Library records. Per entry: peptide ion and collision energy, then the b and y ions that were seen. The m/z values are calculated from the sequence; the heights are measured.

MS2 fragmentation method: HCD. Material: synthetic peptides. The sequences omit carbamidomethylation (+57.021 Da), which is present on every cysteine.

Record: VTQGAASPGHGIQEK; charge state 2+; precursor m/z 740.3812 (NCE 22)
865.453   999 = y8,
640.323   971 = y13^2,
1023.522   552 = y10,
690.847   547 = y14^2,
952.485   519 = y9,
1151.580   467 = y12,
615.310   210 = b7,
1076.548   176 = b12,
528.278   167 = b6,
457.241   148 = b5,
1094.559   135 = y11,
574.320   122 = y5,
276.155   116 = y2

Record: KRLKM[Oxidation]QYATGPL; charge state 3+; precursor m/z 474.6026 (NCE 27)
597.327   999 = b10^2,
229.155   129 = y2,
568.816   47 = b9^2,
518.292   26 = b8^2,
286.176   25 = y3,
645.853   25 = b11^2,
132.102   20 = y1,
482.773   13 = b7^2,
387.224   4 = y4,
401.242   2 = b6^2

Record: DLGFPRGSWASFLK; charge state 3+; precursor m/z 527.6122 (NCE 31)
676.859   999 = y12^2,
574.814   208 = y10^2,
229.118   112 = b2,
648.348   68 = y11^2,
147.113   64 = y1,
286.140   52 = b3,
260.197   50 = y2,
494.297   22 = y4,
565.334   17 = y5,
407.265   16 = y3,
895.467   7 = y8,
733.401   6 = y13^2,
751.414   4 = y6,
1148.621   4 = y10,
526.288   4 = y9^2,
433.208   3 = b4,
530.261   2 = b5,
372.195   1 = b7^2

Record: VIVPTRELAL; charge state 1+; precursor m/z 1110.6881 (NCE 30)
799.467   999 = y7,
979.594   992 = b9,
666.430   941 = b6,
795.472   678 = b7,
213.160   553 = b2,
908.556   270 = b8,
601.367   234 = y5,
312.228   191 = b3,
898.536   181 = y8,
702.414   163 = y6

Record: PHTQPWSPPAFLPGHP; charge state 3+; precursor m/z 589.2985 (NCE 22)
466.753   999 = y9^2,
834.389   349 = b7,
835.446   252 = y8,
417.698   114 = b7^2,
407.204   109 = y4,
932.499   105 = y9,
747.357   77 = b6,
510.269   70 = y10^2,
464.225   68 = b4,
738.393   64 = y7,
466.225   62 = b8^2,
667.356   28 = y6,
418.227   24 = y8^2,
651.835   23 = y12^2,
520.288   22 = y5,
825.912   21 = b15^2,
374.182   21 = b6^2,
550.270   21 = b10^2,
1019.531   17 = y10,
116.071   15 = y1

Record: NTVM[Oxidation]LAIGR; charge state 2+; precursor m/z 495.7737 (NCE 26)
676.381   999 = y6,
775.449   586 = y7,
529.346   386 = y5,
216.098   335 = b2,
416.262   305 = y4,
388.228   292 = y7^2,
232.140   193 = y2,
345.224   151 = y3,
315.166   108 = b3,
462.202   105 = b4,
438.752   100 = y8^2,
338.694   81 = y6^2,
876.497   72 = y8,
646.323   49 = b6,
575.286   35 = b5,
175.119   32 = y1,
759.407   23 = b7